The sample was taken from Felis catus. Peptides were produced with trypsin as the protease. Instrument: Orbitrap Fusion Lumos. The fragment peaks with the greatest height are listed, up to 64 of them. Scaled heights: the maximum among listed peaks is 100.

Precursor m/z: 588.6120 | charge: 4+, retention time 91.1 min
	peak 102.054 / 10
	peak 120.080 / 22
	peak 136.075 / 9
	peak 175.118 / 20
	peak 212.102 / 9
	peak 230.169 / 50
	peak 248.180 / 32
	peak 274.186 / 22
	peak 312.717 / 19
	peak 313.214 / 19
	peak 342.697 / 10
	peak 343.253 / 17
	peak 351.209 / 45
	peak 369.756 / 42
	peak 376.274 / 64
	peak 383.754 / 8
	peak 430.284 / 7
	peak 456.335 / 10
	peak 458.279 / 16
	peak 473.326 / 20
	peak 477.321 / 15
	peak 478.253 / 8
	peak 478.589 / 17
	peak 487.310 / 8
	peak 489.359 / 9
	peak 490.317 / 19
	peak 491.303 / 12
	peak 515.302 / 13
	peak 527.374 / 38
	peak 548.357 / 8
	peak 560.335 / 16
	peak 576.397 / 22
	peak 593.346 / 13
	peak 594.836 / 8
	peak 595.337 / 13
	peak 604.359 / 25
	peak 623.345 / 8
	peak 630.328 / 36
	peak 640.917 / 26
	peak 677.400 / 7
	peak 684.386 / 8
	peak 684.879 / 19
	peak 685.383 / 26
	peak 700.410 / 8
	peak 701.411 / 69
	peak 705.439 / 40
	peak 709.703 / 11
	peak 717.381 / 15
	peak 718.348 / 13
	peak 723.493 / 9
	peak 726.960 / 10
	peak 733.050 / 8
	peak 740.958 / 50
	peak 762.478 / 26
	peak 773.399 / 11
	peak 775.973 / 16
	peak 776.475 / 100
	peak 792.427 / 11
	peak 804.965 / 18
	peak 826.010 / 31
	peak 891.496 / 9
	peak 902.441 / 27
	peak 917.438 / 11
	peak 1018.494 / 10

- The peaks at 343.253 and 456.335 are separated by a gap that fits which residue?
  The gap comes to 113.082. The residue that fits is leucine or isoleucine (L/I), residue mass 113.084.

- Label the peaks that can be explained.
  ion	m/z
E immonium	102.054
internal-PN	212.102
whole tag	230.169
y4-NH3++	342.697
b1	343.253
y4++	351.209
y1	376.274
b2	456.335
internal-K[+229.1629]E	487.310
y2	490.317
b3	527.374
b7++	576.397
y3	604.359
b8++	640.917
y4-NH3	684.386
y4	701.411
b9++	705.439
b5	723.493
b10++	740.958
b11++	776.475
b12++	826.010

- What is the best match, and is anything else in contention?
  [+229.1629]-LIAPVAK[+229.1629]EEAAVPNNK[+229.1629]
Conf.: almost certain, 99%